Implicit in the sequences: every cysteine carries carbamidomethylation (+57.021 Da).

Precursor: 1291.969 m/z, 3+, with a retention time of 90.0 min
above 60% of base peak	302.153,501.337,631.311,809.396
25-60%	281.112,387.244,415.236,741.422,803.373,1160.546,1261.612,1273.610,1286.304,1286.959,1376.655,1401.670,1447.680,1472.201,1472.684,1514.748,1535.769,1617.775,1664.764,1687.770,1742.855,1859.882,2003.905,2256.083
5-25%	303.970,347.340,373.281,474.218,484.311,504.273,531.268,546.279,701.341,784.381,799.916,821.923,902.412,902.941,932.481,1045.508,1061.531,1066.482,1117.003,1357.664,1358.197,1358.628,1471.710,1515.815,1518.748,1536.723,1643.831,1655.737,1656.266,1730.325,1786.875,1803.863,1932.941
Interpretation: MVALMQEKNDLQLQ(deam)VQAEADGLADAEERCDQLIK
Confidence in the match: uncertain, 40%
Not ruled out: MVALMQEKNDLQLQVQAEADGLADAEERCDQLIK as its M+1 isotope [outside chance, 30%]; MVALMQEKNDLQLQVQ(deam)AEADGLADAEERCDQLIK [outside chance, 15%]
Protein: Myosin-4 (Myh4, Q5SX39)
Protein positions: 881-914
Species: Mus musculus
Fragment assignments for the leading candidate: {"b3": 302.153, "y3": 373.281, "a4": 387.244, "b4": 415.236, "y4-NH3": 484.311, "y4": 501.337, "y8^2": 531.268, "b5": 546.279, "y10^2": 631.311, "b12^2": 701.341, "b7": 803.373, "y14^2": 809.396, "y7": 932.481, "b9": 1045.508, "y8": 1061.531, "y19^2": 1066.482, "b10": 1160.546, "y10": 1261.612, "b11": 1273.610, "parent-NH3^3": 1286.304, "y24^2": 1357.664, "y11-H2O": 1358.628, "y11": 1376.655, "b12": 1401.670, "y12": 1447.680, "b27^2": 1471.710, "y26^2": 1472.201, "b13": 1514.748, "y14": 1617.775, "b14": 1643.831, "y29-NH3^2": 1656.266, "y30^2": 1730.325, "b15": 1742.855, "y31^2": 1786.875, "y16": 1803.863, "y18": 2003.905}

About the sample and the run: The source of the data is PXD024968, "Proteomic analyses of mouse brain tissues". Taxon: Mus musculus. Protein cleavage by trypsin. The instrument was Q Exactive HF, and the fragmentation method was HCD.